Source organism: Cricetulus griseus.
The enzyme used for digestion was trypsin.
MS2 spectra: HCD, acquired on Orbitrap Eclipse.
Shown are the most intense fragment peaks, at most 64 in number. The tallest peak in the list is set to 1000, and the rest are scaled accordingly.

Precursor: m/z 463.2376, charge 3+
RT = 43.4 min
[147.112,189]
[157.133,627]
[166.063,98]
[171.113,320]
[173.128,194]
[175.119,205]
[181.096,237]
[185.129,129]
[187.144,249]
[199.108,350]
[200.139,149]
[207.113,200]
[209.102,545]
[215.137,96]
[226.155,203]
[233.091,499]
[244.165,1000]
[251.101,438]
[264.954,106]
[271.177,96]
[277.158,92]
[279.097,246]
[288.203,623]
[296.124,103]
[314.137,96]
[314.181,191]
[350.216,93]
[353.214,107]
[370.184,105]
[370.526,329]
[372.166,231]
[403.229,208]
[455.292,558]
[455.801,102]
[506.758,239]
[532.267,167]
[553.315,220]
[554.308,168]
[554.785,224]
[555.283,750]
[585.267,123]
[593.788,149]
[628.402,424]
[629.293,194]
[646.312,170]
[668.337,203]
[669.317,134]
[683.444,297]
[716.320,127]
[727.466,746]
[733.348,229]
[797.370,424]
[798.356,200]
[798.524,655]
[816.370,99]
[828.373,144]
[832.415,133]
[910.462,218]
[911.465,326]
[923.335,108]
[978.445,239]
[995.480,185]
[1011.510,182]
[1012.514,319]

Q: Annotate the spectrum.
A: {"a2": 157.13, "y2": 288.20, "y8-NH3": 978.45, "internal AHY": 372.17, "y6": 733.35, "y3": 403.23, "y1": 175.12, "y5-NH3": 629.29, "y8": 995.48, "y5": 646.31, "y4": 532.27, "y7": 832.42, "b2": 185.13, "y6-NH3": 716.32, "y2-NH3": 271.18}

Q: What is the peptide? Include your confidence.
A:
  AIAHYVSNEDLR - 99%

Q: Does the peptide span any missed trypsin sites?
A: It has none.

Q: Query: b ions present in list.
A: b2.

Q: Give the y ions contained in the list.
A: y1, y2, y3, y4, y5, y6, y7 and y8.